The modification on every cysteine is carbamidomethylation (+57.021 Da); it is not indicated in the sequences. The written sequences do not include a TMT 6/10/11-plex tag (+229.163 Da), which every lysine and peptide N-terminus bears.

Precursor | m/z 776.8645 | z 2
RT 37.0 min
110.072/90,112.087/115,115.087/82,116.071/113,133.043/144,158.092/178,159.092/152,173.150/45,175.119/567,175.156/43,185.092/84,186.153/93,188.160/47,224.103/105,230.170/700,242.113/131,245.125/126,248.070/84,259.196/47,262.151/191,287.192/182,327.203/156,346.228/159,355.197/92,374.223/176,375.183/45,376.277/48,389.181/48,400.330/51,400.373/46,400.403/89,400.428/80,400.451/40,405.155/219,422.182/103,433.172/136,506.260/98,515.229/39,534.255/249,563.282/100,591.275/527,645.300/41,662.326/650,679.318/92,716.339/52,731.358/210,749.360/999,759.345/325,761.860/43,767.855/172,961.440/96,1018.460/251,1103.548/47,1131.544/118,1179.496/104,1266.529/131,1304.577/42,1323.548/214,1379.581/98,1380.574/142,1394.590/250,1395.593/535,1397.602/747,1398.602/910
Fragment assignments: y_1+ +R (175.119), y_2+ +S (262.151), y_3+ +C (422.182), y_6+ +SGL (679.318), y_10+ (1179.496), y_11+ +S (1266.529), b_1+ +G (287.192), b_2+ +S (374.223), b_3+ +C (534.255), b_4+ +G (591.275), b_7+ +WPS (961.440), b_8+ +G (1018.460), b_9+ +L (1131.544), y_1-NH3+ (158.092), y_2-NH3+ (245.125), y_3-NH3+ (405.155), b_5-H2O+ (759.345), a_1+ (259.196), a_2+ (346.228), a_3+ (506.260), a_4+ (563.282), a_9+ (1103.548), prec-H2O++ (767.855), internal-PSG-H2O (224.103), internal-PSG (242.113), internal-PSGL (355.197), internal-PSGLC (515.229), immonium R-NH3 (112.087), immonium C(cam) (133.043), immonium W (159.092), cleaved tag (230.170)
Interpretation: GSCGWPSGLCSR
Conf.: 0.99
Mods: only the fixed ones
Theoretical neutral mass: 1551.7125 Da
Intensity explained: 47%
Bonds covered: 10 of 11
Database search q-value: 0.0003
From protein: Multimerin-1 (Mmrn1, D4A3E0)
Location: 222-233
Organism: Rattus norvegicus
Observed mass: 1551.714 Da
Order taken from the database: W5-P6

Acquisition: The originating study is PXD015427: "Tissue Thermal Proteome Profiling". Sample species: Rattus norvegicus. Enzyme: trypsin. Instrument used: Q Exactive. Fragmentation used: HCD.